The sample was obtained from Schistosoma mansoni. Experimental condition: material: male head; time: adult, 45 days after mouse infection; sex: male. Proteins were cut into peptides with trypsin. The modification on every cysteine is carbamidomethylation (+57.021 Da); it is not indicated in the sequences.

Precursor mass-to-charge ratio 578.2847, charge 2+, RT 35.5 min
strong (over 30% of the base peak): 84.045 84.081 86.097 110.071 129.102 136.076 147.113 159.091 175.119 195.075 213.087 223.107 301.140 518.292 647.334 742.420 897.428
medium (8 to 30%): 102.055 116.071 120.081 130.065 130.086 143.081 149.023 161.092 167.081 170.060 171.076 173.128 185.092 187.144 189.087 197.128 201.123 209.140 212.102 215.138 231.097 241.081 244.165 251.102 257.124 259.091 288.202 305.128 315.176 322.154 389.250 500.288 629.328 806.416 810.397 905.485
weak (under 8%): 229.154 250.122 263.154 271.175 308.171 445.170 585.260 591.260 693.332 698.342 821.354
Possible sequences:
* WYLENM(+15.99)KR (0.90)
Precursor error: +0.5 ppm; Cleavages seen: 3 of 7; Source protein: Putative universal stress protein (G4VIW9); Residues: 27-34; Organism: Schistosoma mansoni; Order not shown by the fragments: W1-Y2, E4-K7
Matched peaks:
136.076: immonium Y
86.097: immonium L/I
175.119: y1
84.081: immonium K-NH3
84.045: immonium E-H2O
159.091: immonium W
742.420: y6-CH4SO
102.055: immonium E
322.154: a2
905.485: y7-CH4SO
806.416: y6
693.332: y5
Apparently also in the isolation window: EESYEETIR/2 at m/z 578.26, with b2 259.091, y2 288.202, y3 389.250, y4 518.292, y5 647.334, y6 810.397, y7 897.428